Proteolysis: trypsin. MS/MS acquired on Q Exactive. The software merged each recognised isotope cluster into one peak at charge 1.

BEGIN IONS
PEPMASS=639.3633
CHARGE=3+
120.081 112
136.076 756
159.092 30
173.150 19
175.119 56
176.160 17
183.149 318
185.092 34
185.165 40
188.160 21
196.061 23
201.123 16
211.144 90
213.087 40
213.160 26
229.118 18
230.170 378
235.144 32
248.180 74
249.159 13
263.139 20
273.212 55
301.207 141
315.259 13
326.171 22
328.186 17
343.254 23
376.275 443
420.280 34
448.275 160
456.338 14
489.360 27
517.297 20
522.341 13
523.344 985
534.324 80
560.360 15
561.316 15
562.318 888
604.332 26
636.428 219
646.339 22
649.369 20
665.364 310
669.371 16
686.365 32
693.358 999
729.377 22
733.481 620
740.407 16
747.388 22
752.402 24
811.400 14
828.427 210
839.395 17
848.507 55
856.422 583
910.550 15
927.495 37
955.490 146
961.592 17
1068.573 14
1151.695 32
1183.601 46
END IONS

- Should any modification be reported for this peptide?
  Yes, it bears a TMT 6/10/11-plex tag on the N-terminus and a TMT 6/10/11-plex tag on K12.

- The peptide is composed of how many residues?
  Number of residues: 12.

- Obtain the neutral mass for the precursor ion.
  The expression (m/z − 1.00728) × 3 evaluates to 1915.068 Da.

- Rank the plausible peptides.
  (tmt)-AFNMYVLDPIFK(tmt)
Conf.: 99%

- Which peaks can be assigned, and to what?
  693.358: b4, 523.344: y2, 562.318: b3, 136.076: imm(Y), 733.481: y4, 856.422: b5, 376.275: y1, 230.170: tag ion, 183.149: internal PI-CO, 665.364: a4, 636.428: y3, 828.427: a5, 448.275: b2, 955.490: b6, 301.207: b1, 120.081: imm(F), 211.144: internal PI, 534.324: a3, 848.507: y5, 273.212: a1, 1183.601: b8, 213.087: internal DP, 185.165: internal VL-CO, 927.495: a6, 420.280: a2, 185.092: internal DP-CO, 235.144: internal YV-CO, 213.160: internal VL, 326.171: internal LDP, 263.139: internal YV, 229.118: internal LD, 328.186: internal VLD, 961.592: y6, 839.395: b5-NH3, 201.123: internal LD-CO, 669.371: y9-NH3(2+), 1068.573: b7